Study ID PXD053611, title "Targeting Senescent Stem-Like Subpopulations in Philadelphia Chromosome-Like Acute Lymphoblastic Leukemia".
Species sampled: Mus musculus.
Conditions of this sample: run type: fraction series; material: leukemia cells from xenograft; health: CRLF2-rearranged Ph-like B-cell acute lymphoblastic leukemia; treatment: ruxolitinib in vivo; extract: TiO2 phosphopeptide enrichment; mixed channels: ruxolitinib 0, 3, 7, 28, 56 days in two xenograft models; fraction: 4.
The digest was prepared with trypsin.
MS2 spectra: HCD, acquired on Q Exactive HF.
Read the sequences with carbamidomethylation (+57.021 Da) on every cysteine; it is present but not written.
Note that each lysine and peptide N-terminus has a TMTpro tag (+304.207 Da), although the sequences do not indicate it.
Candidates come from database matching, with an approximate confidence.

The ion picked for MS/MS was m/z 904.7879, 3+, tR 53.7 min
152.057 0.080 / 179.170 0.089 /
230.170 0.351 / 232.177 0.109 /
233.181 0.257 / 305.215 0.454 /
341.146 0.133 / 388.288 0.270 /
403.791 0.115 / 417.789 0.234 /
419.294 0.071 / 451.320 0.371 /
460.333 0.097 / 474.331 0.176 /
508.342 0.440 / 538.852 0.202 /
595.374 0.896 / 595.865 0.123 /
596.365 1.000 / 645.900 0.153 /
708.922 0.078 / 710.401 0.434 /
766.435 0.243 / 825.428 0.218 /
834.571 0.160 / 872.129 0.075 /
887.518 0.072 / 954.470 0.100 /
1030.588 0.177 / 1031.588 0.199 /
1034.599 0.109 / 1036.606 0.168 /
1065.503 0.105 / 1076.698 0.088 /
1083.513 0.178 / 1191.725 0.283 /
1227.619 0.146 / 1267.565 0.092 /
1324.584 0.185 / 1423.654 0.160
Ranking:
* PKIEDVGS(+79.97)DEEDDSGK [99%]
Mods: phosphorylation on S8
Elemental formula: C93[13C]21H186N21[15N]6O45P
Monoisotopic mass: 2711.3360 Da
Precursor mass error: +2.1 ppm
Share of listed intensity explained: 71%
Protein: Heat shock protein HSP 90-beta (Hsp90ab1, P11499)
Organism: Mus musculus
Neutral mass: 2711.342 Da
Order not fixed by the main ion series: P1-K2, G7-D9
Peak identities: 305.215 = tag ion; 417.789 = b_2²⁺; 451.320 = y_1; 474.331 = b_3²⁺; 508.342 = y_2; 538.852 = b_4²⁺; 595.374 = y_3; 596.365 = b_5²⁺; 645.900 = b_6²⁺; 708.922 = b_8-H3PO4²⁺; 710.401 = y_4; 766.435 = b_9-H3PO4²⁺; 825.428 = y_5; 834.571 = b_2; 872.129 = precursor-H3PO4³⁺; 954.470 = y_6; 1065.503 = y_7-H2O; 1076.698 = b_4; 1083.513 = y_7; 1191.725 = b_5; 1267.565 = y_9-H3PO4; 1324.584 = y_10-H3PO4; 1423.654 = y_11-H3PO4